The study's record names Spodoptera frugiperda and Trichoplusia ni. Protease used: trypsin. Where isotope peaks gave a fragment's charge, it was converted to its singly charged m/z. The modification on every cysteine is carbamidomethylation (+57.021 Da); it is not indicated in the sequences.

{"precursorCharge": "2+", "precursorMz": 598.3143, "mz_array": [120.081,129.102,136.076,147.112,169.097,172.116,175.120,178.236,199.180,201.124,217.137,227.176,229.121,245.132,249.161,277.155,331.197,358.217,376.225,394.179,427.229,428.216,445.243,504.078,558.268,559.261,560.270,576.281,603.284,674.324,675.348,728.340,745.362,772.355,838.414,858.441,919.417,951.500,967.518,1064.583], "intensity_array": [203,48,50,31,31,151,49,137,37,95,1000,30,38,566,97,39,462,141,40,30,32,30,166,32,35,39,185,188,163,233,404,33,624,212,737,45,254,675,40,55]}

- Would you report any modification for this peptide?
  No reportable modification.

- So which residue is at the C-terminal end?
  Lysine (K).

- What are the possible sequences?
  MLLYVMNPSK
Estimated probability: 99%

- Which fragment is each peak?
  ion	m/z
y1-H2O	129.102
imm Y	136.076
y1	147.112
int(LL-CO)	199.180
a2	217.137
int(LL)	227.176
b2	245.132
int(LY-CO)	249.161
int(LY)	277.155
y3	331.197
b3	358.217
int(LYV)	376.225
int(YVM)	394.179
y4-H2O	427.229
y4-NH3	428.216
y4	445.243
y5-H2O	558.268
y5-NH3	559.261
y5	576.281
y6	675.348
y7	838.414
y8	951.500
y9	1064.583

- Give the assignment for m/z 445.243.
  What appears at m/z 445.243 is y4, namely the last 4 residues (NPSK), charge 1+.

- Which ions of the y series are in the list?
  y1, y3, y4, y5, y6, y7, y8 and y9.

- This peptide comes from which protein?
  General transcription and DNA repair factor IIH helicase/translocase subunit XPB (SFRICE_006290, A0A2H1W7N6, Spodoptera frugiperda), residues 275 to 284 (shared; other genes: 2).

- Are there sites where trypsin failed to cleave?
  None.